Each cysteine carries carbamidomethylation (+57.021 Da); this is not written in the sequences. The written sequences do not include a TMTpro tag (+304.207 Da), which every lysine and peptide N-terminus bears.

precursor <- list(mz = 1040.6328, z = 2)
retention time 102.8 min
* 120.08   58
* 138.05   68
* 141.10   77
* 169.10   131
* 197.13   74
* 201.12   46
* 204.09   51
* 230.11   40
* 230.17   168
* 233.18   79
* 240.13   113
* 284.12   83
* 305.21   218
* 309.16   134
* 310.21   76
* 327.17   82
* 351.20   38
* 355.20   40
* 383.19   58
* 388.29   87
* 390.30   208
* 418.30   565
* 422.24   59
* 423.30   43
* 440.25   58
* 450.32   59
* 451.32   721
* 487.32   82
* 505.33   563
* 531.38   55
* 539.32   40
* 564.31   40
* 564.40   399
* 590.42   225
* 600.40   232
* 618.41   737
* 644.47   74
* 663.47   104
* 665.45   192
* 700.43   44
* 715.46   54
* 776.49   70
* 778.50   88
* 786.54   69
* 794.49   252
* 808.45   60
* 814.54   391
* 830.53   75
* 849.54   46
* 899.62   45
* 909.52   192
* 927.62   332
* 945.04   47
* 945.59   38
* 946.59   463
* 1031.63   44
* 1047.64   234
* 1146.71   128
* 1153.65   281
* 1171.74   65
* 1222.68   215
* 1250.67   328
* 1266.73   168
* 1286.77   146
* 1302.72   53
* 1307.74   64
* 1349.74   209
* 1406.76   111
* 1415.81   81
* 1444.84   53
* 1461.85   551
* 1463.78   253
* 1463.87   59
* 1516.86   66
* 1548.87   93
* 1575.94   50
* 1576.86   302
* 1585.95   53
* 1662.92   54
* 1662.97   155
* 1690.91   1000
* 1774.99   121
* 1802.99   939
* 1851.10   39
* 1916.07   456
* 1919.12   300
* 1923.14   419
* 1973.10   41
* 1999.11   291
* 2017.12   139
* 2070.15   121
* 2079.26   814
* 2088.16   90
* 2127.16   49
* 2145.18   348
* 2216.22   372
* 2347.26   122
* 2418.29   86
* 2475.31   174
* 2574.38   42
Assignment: ISLPVILMDETLK [0.99]
Theoretical neutral mass: 2079.2510 Da
Matched intensity: 37%
Backbone bonds with an ion: 11 of 12
Ions assigned: y1 = 451.32 | y2 = 564.40 | y3 = 665.45 | y4 = 794.49 | y5 = 909.52 | y7 = 1153.65 | y8 = 1266.73 | y11 = 1575.94 | y12 = 1662.97 | b1 = 418.30 | b2 = 505.33 | b3 = 618.41 | b4 = 715.46 | b5 = 814.54 | b6 = 927.62 | b8 = 1171.74 | b9 = 1286.77 | b10 = 1415.81 | b11 = 1516.86 | y4-H2O = 776.49 | y10-H2O = 1444.84 | b2-H2O = 487.32 | b3-H2O = 600.40 | a1 = 390.30 | a3 = 590.42 | a5 = 786.54 | a6 = 899.62 | p-H2O^2+ = 1031.63 | int(LPV) = 310.21 | int(LPVI) = 423.30 | whole tag = 305.21

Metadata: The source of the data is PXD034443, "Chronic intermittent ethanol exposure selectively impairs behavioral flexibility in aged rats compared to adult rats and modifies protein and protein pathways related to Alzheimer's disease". Organism of origin: Rattus norvegicus. Experimental condition: material: hippocampus; time: young adult (8 weeks old at start); tmt mix: ethanol gavage and water gavage rats; fraction: 15. Enzymatic digestion was performed using trypsin. Acquisition was done on Q Exactive HF.